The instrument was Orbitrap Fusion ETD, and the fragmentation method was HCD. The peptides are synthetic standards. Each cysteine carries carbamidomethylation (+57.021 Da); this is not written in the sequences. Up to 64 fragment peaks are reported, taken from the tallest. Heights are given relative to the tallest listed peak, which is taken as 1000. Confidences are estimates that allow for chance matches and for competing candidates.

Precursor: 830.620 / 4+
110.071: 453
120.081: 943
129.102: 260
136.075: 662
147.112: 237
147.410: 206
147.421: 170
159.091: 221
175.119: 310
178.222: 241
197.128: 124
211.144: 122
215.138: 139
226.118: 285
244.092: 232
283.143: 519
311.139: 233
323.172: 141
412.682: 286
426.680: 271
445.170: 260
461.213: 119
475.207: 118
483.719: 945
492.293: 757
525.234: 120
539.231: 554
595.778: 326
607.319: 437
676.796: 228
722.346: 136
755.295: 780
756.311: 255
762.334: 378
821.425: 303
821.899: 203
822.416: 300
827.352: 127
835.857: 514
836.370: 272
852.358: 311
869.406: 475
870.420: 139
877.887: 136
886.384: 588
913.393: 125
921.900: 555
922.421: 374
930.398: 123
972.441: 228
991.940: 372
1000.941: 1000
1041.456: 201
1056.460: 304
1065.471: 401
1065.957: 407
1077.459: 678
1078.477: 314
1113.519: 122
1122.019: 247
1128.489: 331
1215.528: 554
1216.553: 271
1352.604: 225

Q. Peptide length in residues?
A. The peptide is 29 residues long.

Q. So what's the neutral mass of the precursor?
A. A neutral mass of 3318.451 Da follows from (m/z − 1.00728) × 4.

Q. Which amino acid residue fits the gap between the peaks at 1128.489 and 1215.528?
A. Here the gap is 87.039, a match for serine (S) with its residue mass of 87.032.

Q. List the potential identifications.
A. FYFHCPPQLEGTATFGNHSSGDFDDGFLR
Estimated confidence: high, 99%

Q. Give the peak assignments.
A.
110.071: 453 imm(H)
120.081: 943 imm(F)
129.102: 260 ?
136.075: 662 imm(Y)
147.112: 237 ?
147.410: 206 ?
147.421: 170 ?
159.091: 221 ?
175.119: 310 y1
178.222: 241 ?
197.128: 124 ?
211.144: 122 ?
215.138: 139 ?
226.118: 285 internal PQ
244.092: 232 ?
283.143: 519 a2
311.139: 233 b2
323.172: 141 internal PPQ
412.682: 286 ?
426.680: 271 b6^2
445.170: 260 internal FHC
461.213: 119 ?
475.207: 118 b7^2
483.719: 945 y8-H2O^2
492.293: 757 y4
525.234: 120 ?
539.231: 554 b8^2
595.778: 326 b9^2
607.319: 437 y5
676.796: 228 y12^2
722.346: 136 y6
755.295: 780 b5
756.311: 255 ?
762.334: 378 y14^2
821.425: 303 ?
821.899: 203 ?
822.416: 300 ?
827.352: 127 y15-NH3^2
835.857: 514 y15^2
836.370: 272 y15^2 M+1
852.358: 311 b6
869.406: 475 y7
870.420: 139 y7 M+1
877.887: 136 y16-NH3^2
886.384: 588 y16^2
913.393: 125 y17-NH3^2
921.900: 555 y17^2
922.421: 374 ?
930.398: 123 ?
972.441: 228 y18^2
991.940: 372 y19-H2O^2
1000.941: 1000 y19^2
1041.456: 201 y9
1056.460: 304 y20-H2O^2
1065.471: 401 y20^2
1065.957: 407 y20^2 M+1
1077.459: 678 b8
1078.477: 314 b8 M+1
1113.519: 122 y21-NH3^2
1122.019: 247 y21^2
1128.489: 331 y10
1215.528: 554 y11
1216.553: 271 ?
1352.604: 225 y12

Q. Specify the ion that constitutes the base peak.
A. m/z 1000.941: y19^2, the last 19 residues (GTATFGNHSSGDFDDGFLR), charge 2+.

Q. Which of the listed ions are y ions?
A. y1, y4, y5, y6, y7, y9, y10, y11, y12, y14, y15, y16, y17, y18, y19, y20 and y21.